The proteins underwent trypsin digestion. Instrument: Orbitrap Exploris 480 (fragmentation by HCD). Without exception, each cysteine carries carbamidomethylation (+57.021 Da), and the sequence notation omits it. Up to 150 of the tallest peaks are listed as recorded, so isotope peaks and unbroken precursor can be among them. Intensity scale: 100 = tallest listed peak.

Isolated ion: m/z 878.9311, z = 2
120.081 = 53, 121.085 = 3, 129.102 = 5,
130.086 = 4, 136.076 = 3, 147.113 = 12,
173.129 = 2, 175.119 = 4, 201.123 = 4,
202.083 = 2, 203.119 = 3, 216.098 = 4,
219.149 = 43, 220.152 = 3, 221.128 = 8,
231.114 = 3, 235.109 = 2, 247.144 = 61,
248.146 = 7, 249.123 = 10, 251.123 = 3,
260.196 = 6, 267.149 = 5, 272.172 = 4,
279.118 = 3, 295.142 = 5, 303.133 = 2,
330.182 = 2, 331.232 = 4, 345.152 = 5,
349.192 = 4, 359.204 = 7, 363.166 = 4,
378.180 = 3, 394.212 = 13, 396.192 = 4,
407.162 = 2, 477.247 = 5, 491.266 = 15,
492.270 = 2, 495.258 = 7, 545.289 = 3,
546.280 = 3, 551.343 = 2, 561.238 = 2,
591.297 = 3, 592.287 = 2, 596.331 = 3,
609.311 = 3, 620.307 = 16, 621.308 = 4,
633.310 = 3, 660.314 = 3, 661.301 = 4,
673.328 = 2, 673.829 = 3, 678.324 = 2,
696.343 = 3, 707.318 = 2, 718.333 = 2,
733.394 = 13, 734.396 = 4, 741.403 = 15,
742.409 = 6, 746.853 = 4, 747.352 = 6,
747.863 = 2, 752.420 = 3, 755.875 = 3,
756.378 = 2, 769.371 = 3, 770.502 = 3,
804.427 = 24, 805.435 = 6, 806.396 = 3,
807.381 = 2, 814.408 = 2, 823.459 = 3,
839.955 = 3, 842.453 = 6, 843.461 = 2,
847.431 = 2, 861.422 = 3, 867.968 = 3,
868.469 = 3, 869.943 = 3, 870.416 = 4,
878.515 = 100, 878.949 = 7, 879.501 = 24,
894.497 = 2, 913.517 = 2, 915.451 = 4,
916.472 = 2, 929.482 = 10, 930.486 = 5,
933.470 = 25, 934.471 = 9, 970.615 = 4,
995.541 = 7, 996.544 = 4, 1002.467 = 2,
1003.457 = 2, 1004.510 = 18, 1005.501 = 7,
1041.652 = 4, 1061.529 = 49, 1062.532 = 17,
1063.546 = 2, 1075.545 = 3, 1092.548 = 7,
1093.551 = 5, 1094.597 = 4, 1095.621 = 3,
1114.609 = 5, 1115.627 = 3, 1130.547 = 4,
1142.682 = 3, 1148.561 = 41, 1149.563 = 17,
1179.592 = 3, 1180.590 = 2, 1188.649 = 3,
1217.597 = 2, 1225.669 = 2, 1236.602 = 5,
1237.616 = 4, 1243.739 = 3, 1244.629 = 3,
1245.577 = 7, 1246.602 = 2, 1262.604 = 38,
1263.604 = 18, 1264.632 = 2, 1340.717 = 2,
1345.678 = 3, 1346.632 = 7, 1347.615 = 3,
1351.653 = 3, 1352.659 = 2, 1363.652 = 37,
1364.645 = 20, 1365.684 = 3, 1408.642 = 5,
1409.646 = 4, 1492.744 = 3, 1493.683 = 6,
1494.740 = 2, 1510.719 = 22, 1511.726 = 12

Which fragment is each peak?
  120.081 imm F
  121.085 imm F iso1
  129.102 y1-H2O
  130.086 y1-NH3
  147.113 y1
  202.083 NS internal
  216.098 TN internal
  219.149 a2
  220.152 a2 iso1
  221.128 FT-CO internal
  231.114 FT-H2O internal
  247.144 b2
  248.146 b2 iso1
  249.123 FT internal
  260.196 y2
  267.149 FF-CO internal
  295.142 FF internal
  331.232 y3
  363.166 FTN internal
  378.180 FFT-H2O internal
  394.212 b3
  396.192 FFT internal
  477.247 b4-H2O
  491.266 y4
  492.270 y4 iso1
  495.258 b4
  591.297 b5-H2O
  620.307 y5
  621.308 y5 iso1
  673.328 y13-H2O^2+
  673.829 y13-H2O^2+ iso1
  678.324 b6-H2O
  733.394 y6
  734.396 y6 iso1
  746.853 y14-H2O^2+
  747.352 y14-NH3^2+
  804.427 y7
  805.435 y7 iso1
  870.416 p-NH3^2+
  915.451 y8-H2O
  933.470 y8
  934.471 y8 iso1
  1004.510 y9
  1061.529 y10
  1062.532 y10 iso1
  1130.547 y11-H2O
  1148.561 y11
  1149.563 y11 iso1
  1245.577 y12-NH3
  1262.604 y12
  1263.604 y12 iso1
  1346.632 y13-NH3
  1363.652 y13
  1364.645 y13 iso1
  1493.683 y14-NH3
  1510.719 y14
  1511.726 y14 iso1

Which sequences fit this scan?
1. VFFTNSGAEALECAIK | 0.99

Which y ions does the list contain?
y1, y2, y3, y4, y5, y6, y7, y8, y9, y10, y11, y12, y13 and y14.

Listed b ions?
b2, b3 and b4.